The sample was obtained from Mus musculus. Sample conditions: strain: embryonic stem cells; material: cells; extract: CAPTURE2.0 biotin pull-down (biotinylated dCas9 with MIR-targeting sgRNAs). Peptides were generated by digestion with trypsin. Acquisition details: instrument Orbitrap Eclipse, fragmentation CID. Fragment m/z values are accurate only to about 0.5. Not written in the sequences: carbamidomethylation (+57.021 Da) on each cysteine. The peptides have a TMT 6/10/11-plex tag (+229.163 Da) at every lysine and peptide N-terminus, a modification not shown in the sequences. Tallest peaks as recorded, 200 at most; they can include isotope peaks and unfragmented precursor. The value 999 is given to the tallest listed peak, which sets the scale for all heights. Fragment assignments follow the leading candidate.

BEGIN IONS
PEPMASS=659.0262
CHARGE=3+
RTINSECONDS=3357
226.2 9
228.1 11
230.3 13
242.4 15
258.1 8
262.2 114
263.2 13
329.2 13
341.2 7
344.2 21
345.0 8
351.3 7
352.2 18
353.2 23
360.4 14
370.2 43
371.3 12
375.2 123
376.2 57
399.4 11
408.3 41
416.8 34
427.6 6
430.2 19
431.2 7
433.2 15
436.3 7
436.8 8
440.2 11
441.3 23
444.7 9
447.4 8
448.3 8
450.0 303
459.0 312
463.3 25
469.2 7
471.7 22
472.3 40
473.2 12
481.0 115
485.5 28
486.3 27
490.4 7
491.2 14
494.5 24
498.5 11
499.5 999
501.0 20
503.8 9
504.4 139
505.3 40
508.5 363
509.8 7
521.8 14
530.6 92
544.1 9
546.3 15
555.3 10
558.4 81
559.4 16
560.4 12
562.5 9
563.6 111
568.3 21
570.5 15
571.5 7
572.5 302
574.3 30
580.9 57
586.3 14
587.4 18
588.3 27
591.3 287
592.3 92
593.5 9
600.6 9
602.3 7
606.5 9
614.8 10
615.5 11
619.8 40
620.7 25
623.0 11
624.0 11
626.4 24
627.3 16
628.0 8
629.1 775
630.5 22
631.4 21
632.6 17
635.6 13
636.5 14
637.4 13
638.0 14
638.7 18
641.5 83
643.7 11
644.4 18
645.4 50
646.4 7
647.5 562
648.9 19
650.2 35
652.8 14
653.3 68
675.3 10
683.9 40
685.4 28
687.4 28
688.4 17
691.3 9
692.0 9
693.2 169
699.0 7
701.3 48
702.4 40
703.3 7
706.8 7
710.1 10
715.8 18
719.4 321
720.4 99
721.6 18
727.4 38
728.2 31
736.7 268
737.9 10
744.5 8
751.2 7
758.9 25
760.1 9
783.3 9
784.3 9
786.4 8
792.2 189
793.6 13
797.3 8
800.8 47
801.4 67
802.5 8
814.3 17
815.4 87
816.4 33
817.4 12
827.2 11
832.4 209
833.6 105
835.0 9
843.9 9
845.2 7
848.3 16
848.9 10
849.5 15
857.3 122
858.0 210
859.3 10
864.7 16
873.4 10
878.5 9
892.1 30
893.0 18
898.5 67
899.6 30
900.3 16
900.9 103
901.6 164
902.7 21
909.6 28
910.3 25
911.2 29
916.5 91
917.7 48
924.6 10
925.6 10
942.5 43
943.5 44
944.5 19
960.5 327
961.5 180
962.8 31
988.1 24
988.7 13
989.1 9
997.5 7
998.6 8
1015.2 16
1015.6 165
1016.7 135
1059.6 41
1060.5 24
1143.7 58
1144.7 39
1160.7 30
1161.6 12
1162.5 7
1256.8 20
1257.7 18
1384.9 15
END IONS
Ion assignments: y2 262.2, y3 375.2, y4 504.4, y5 591.3, y6 719.4, y7 832.4, y7²⁺ 416.8, y8 960.5, y8²⁺ 481.0, y9 1059.6, y9²⁺ 530.6, y10 1160.7, y10²⁺ 580.9, b3 558.4, b4 687.4, b5 815.4, b6 916.5, b6²⁺ 459.0, b7 1015.6, b7²⁺ 508.5, b8 1143.7, b8²⁺ 572.5, b9²⁺ 629.1, b10²⁺ 693.2, b11²⁺ 736.7, b14²⁺ 900.9, y5-NH3 574.3, y8-H2O 942.5, y8-NH3 943.5, b6-H2O 898.5, b7-H2O²⁺ 499.5, b10-H2O²⁺ 683.9, b12-H2O²⁺ 792.2, y4 13C 505.3, b3 13C 559.4, y5 13C 592.3, y6 13C 720.4, b5 13C 816.4, y7 13C 833.6, y8-NH3 13C 944.5, y8 13C 961.5, b7 13C 1016.7, y9 13C 1060.5, b8 13C 1144.7, y10 13C 1161.6
Assignment: SLQEQTVQLQSELSR
Match probability: 0.99
Lower-ranked matches: -
Elemental formula: C80[13C]4H144N23[15N]O30; Monoisotopic mass: 1974.0585 Da; Mass error: -0.9 ppm; Intensity explained: 63%; Bonds covered: 12 of 14; Taxon: Mus musculus; Measured neutral mass: 1974.057 Da